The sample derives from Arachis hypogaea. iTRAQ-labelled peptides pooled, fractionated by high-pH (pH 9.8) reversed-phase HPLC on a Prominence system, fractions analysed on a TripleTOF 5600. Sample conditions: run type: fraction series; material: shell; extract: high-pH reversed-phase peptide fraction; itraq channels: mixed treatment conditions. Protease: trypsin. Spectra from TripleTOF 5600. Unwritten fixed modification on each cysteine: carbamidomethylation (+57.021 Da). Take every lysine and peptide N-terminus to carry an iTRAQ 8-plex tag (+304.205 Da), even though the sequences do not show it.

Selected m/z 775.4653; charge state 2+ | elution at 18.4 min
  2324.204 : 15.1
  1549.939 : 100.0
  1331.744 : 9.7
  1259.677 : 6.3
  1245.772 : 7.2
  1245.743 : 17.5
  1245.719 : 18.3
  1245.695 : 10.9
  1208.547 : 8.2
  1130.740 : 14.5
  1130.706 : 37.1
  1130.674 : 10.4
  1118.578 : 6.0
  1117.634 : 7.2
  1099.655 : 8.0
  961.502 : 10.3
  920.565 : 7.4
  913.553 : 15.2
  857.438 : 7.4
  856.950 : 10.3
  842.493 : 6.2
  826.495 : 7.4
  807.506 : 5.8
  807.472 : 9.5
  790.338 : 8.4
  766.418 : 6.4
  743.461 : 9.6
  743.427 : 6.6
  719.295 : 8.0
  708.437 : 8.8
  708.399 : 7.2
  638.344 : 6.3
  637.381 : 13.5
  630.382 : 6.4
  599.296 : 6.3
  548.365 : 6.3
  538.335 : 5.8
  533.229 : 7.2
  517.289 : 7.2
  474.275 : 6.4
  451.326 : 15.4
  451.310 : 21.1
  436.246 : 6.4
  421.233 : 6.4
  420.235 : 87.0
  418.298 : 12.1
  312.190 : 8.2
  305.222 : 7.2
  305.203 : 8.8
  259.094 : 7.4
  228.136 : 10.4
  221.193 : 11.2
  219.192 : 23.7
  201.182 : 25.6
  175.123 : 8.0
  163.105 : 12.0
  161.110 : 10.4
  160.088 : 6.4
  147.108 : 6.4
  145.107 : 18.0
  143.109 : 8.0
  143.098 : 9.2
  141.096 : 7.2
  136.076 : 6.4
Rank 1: DPLLVAGEK
Conf.: very strong
PTMs: only the fixed ones
Formula: C56[13C]14H120N16[15N]2O20
Theoretical neutral mass: 1548.9337 Da
Precursor mass error: -11.4 ppm
Bonds covered: 6 of 8
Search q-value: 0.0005
Measured neutral mass: 1548.916 Da
Residues whose order the peaks leave open: V5-A6, G7-E8
Peak assignments: 420.235 [b1] | 451.326 [y1] | 517.289 [b2] | 630.382 [b3] | 637.381 [y3] | 743.461 [b4] | 807.472 [y5] | 913.553 [b6] | 920.565 [y6] | 1130.706 [y8] | 1549.939 [prec]